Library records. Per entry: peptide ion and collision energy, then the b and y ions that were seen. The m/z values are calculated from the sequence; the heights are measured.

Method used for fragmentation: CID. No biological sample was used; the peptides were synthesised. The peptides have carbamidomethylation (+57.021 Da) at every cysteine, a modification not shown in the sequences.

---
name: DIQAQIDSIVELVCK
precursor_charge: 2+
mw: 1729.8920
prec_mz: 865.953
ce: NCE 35
peak_mz: [307.143, 357.177, 406.212, 428.214, 430.749, 474.265, 519.296, 531.779, 556.273, 588.321, 648.339, 652.350, 669.357, 747.407, 751.898, 784.384, 808.440, 947.523, 984.500, 1062.550, 1083.568, 1175.634, 1212.611, 1303.693, 1325.695, 1374.730, 1424.763, 1584.794]
intensity: [15, 24, 52, 21, 5, 5, 41, 2, 46, 20, 43, 55, 60, 71, 40, 29, 38, 66, 35, 100, 51, 62, 61, 30, 56, 25, 40, 23]
ann: ["y2", "b3", "y3", "b4", "y7^2", "y8^2", "y4", "y9^2", "b5", "y10^2", "y5", "y11^2", "b6", "y6", "y13^2", "b7", "y14^2", "y8", "b9", "y9", "b10", "y10", "b11", "y11", "b12", "y12", "b13", "b14"]

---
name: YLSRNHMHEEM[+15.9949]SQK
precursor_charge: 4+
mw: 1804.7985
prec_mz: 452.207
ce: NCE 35
peak_mz: [138.089, 147.113, 255.123, 257.801, 260.648, 275.171, 277.155, 302.132, 317.669, 347.168, 362.203, 364.187, 384.166, 386.198, 390.182, 391.499, 429.513, 433.196, 482.208, 509.239, 510.558, 511.219, 518.215, 520.248, 520.288, 548.252, 553.905, 584.769, 586.745, 634.331, 638.281, 643.766, 649.291, 722.808, 765.333, 766.324, 767.324, 771.390, 902.430, 904.383]
intensity: [1, 1, 1, 1, 1, 1, 4, 1, 1, 1, 2, 1, 1, 1, 2, 1, 1, 5, 3, 2, 100, 100, 3, 4, 4, 30, 1, 1, 1, 1, 1, 1, 1, 2, 1, 1, 1, 1, 1, 1]
ann: ["y2^2", "y1", "y4^2", "b6^3", "b4^2", "y2", "b2", "y7^3", "b5^2", "b8^3", "y3", "b3", "y6^2", "b6^2", "b9^3", "y9^3", "y10^3", "b10^3", "b11^3", "y4", "y12^3", "b12^3", "y8^2", "b8^2", "b4", "y13^3", "b13^3", "b9^2", "y9^2", "b5", "y5", "y10^2", "b10^2", "b11^2", "y12^2", "b12^2", "y6", "b6", "b7", "y7"]

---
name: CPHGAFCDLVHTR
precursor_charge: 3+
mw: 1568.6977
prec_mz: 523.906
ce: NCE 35
peak_mz: [175.119, 198.078, 207.116, 256.651, 258.091, 262.108, 276.167, 313.193, 395.150, 413.226, 415.657, 452.171, 473.171, 512.294, 523.208, 524.256, 529.713, 559.774, 579.247, 588.285, 625.378, 647.776, 656.814, 670.277, 698.300, 705.341, 740.405, 830.307, 900.436, 945.334, 1047.504, 1058.418, 1118.541, 1157.487, 1175.563]
intensity: [11, 4, 7, 6, 10, 7, 12, 14, 6, 58, 5, 8, 21, 62, 1, 1, 1, 5, 8, 37, 8, 13, 100, 7, 6, 2, 11, 2, 6, 5, 1, 5, 1, 1, 1]
ann: ["y1", "b3^2", "y3^2", "y4^2", "b2", "b5^2", "y2", "y5^2", "b3", "y3", "b7^2", "b4", "b8^2", "y4", "b5", "y8^2", "b9^2", "y9^2", "b10^2", "y10^2", "y5", "b11^2", "y11^2", "b6", "b12^2", "y12^2", "y6", "b7", "y7", "b8", "y8", "b9", "y9", "b10", "y10"]

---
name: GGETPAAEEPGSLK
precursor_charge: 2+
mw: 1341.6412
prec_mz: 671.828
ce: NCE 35
peak_mz: [244.093, 260.197, 345.140, 347.229, 380.198, 404.250, 442.193, 451.235, 499.761, 501.303, 513.230, 550.285, 584.267, 614.806, 630.346, 643.317, 713.310, 759.388, 830.425, 842.353, 901.463, 939.405, 996.427, 998.515, 1083.459, 1099.563, 1196.543]
intensity: [2, 1, 22, 1, 1, 1, 2, 1, 59, 26, 4, 18, 9, 2, 16, 1, 10, 16, 12, 15, 7, 1, 1, 100, 2, 5, 3]
ann: ["b3", "y2", "b4", "y3", "y7^2", "y4", "b5", "y9^2", "y10^2", "y5", "b6", "y11^2", "b7", "y12^2", "y6", "y13^2", "b8", "y7", "y8", "b9", "y9", "b10", "b11", "y10", "b12", "y11", "b13"]

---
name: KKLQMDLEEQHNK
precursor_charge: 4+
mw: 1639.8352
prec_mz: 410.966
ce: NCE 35
peak_mz: [124.099, 129.102, 131.081, 147.113, 166.785, 176.096, 199.611, 210.465, 219.110, 248.807, 257.197, 261.156, 262.124, 263.640, 299.819, 315.194, 328.162, 338.161, 370.281, 372.530, 372.707, 392.683, 398.215, 415.217, 424.528, 429.249, 449.225, 460.903, 462.222, 493.771, 498.340, 504.921, 506.738, 526.273, 558.292, 572.259, 622.321, 629.380, 636.288, 655.316, 690.851, 692.830, 744.407, 784.358, 857.491, 897.442, 986.534, 1012.469]
intensity: [1, 11, 1, 7, 1, 1, 10, 1, 6, 5, 1, 23, 4, 30, 3, 3, 21, 3, 5, 19, 19, 19, 100, 1, 2, 8, 44, 8, 10, 40, 8, 76, 77, 10, 39, 49, 7, 1, 3, 9, 1, 4, 1, 3, 1, 1, 1, 1]
ann: ["b3^3", "b2^2", "y2^2", "y1", "b4^3", "y4^3", "y3^2", "b5^3", "y5^3", "b6^3", "b2", "y2", "y6^3", "y4^2", "y7^3", "b5^2", "y5^2", "y8^3", "b3", "b9^3", "b6^2", "y6^2", "y3", "b10^3", "y10^3", "b7^2", "y7^2", "b11^3", "y11^3", "b8^2", "b4", "y12^3", "y8^2", "y4", "b9^2", "y9^2", "b10^2", "b5", "y10^2", "y5", "b11^2", "y11^2", "b6", "y6", "b7", "y7", "b8", "y8"]

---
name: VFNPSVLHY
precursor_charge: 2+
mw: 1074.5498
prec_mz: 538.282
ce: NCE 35
peak_mz: [182.081, 247.144, 319.140, 358.192, 361.187, 415.214, 432.224, 447.745, 458.240, 488.748, 531.293, 545.272, 618.325, 644.340, 715.377, 757.424, 829.420, 894.483, 976.489]
intensity: [2, 39, 3, 3, 38, 44, 6, 6, 1, 7, 2, 1, 3, 3, 100, 1, 97, 3, 4]
ann: ["y1", "b2", "y2", "y6^2", "b3", "y7^2", "y3", "b8^2", "b4", "y8^2", "y4", "b5", "y5", "b6", "y6", "b7", "y7", "b8", "y8"]

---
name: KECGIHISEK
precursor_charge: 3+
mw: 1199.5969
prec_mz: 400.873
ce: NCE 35
peak_mz: [147.113, 182.097, 238.102, 238.639, 258.145, 276.155, 294.644, 307.169, 363.174, 363.187, 392.222, 418.175, 419.716, 463.232, 472.237, 475.197, 476.271, 527.753, 536.758, 588.281, 613.330, 725.340, 726.414, 783.436, 838.424, 925.456, 943.467]
intensity: [29, 1, 2, 2, 10, 11, 1, 41, 65, 65, 26, 2, 10, 16, 35, 6, 64, 100, 77, 15, 17, 7, 3, 3, 2, 1, 1]
ann: ["y1", "y3^2", "b4^2", "y4^2", "b2", "y2", "b5^2", "y5^2", "b6^2", "y3", "y7^2", "b3", "b7^2", "b8^2", "y8^2", "b4", "y4", "b9^2", "y9^2", "b5", "y5", "b6", "y6", "y7", "b7", "b8", "y8"]

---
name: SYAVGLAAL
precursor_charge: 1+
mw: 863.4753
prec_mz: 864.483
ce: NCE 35
peak_mz: [251.103, 274.176, 322.140, 387.260, 421.208, 444.282, 478.230, 543.350, 591.314, 614.387, 662.351, 733.388]
intensity: [1, 1, 1, 1, 1, 5, 2, 10, 17, 5, 47, 100]
ann: ["b2", "y3", "b3", "y4", "b4", "y5", "b5", "y6", "b6", "y7", "b7", "b8"]

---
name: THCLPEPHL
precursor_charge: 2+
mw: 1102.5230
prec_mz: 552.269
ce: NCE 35
peak_mz: [239.114, 269.161, 353.200, 366.214, 399.145, 418.192, 433.215, 486.721, 495.256, 501.745, 512.229, 592.309, 609.281, 705.393, 738.324, 835.377, 865.424, 972.436]
intensity: [46, 9, 13, 84, 31, 5, 2, 100, 51, 29, 59, 49, 4, 23, 65, 3, 72, 6]
ann: ["b2", "y2", "y6^2", "y3", "b3", "b7^2", "y7^2", "b8^2", "y4", "y8^2", "b4", "y5", "b5", "y6", "b6", "b7", "y7", "b8"]

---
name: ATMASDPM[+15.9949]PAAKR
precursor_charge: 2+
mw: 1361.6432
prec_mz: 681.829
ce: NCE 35
peak_mz: [303.214, 304.133, 345.192, 374.251, 375.170, 393.718, 445.288, 451.232, 462.202, 494.748, 530.266, 542.341, 577.229, 594.773, 595.786, 674.281, 689.376, 786.429, 821.317, 901.456, 918.370, 988.488, 989.407, 1059.525, 1060.444, 1188.539, 1190.566]
intensity: [11, 3, 3, 5, 9, 7, 4, 2, 2, 3, 4, 26, 51, 6, 15, 21, 2, 100, 6, 7, 1, 6, 6, 7, 19, 1, 1]
ann: ["y2", "b3", "y6^2", "y3", "b4", "y7^2", "y4", "y8^2", "b5", "y9^2", "y10^2", "y5", "b6", "b12^2", "y11^2", "b7", "y6", "y7", "b8", "y8", "b9", "y9", "b10", "y10", "b11", "b12", "y11"]